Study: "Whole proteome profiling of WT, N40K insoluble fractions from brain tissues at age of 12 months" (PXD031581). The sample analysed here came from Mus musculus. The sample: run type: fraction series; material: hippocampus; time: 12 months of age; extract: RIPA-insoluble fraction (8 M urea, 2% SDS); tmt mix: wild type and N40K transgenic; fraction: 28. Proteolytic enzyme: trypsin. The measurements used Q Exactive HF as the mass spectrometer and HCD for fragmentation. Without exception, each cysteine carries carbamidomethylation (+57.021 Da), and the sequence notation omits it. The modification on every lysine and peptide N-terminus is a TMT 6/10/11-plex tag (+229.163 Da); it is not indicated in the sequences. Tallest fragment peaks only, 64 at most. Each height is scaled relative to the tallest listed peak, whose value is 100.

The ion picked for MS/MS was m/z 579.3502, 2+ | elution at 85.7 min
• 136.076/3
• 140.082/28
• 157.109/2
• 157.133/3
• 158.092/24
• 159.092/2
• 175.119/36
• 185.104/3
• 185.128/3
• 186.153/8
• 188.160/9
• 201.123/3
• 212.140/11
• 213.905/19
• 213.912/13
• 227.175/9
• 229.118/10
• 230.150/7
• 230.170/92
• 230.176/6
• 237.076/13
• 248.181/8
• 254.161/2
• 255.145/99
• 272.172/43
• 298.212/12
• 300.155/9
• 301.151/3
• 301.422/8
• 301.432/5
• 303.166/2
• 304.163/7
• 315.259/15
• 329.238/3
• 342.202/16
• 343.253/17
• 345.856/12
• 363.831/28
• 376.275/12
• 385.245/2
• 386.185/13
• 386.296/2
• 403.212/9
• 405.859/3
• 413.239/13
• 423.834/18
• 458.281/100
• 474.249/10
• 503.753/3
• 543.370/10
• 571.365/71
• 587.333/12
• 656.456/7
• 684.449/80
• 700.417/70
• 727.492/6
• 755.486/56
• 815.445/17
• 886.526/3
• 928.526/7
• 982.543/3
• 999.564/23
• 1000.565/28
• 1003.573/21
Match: LDILAMPR
Certainty: near certain
Alternative assignments: none in contention
Mass error: +1.5 ppm; Matched intensity: 72%; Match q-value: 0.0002; Protein: Centrosomal protein of 170 kDa protein B (Cep170b, Q80U49); Protein positions: 1154-1161; Protein's organism: Mus musculus; Precursor neutral mass: 1156.686 Da; Residues whose order the peaks leave open: none
Explained peaks:
458.281	b2
255.145	y2-NH3
230.170	intact tag
684.449	b4
571.365	b3
700.417	y6
755.486	b5
272.172	y2
175.119	y1
158.092	y1-NH3
343.253	b1
815.445	y7
342.202	y6-NH3++
315.259	a1
413.239	internal-DILA
386.185	y3-NH3
587.333	y5
298.212	internal-ILA
229.118	internal-DI
543.370	a3
474.249	y4
403.212	y3
227.175	internal-IL
656.456	a4
727.492	a5
185.128	internal-LA
886.526	b6
201.123	internal-DI-CO
157.133	internal-LA-CO
254.161	y2-H2O
157.109	y1-H2O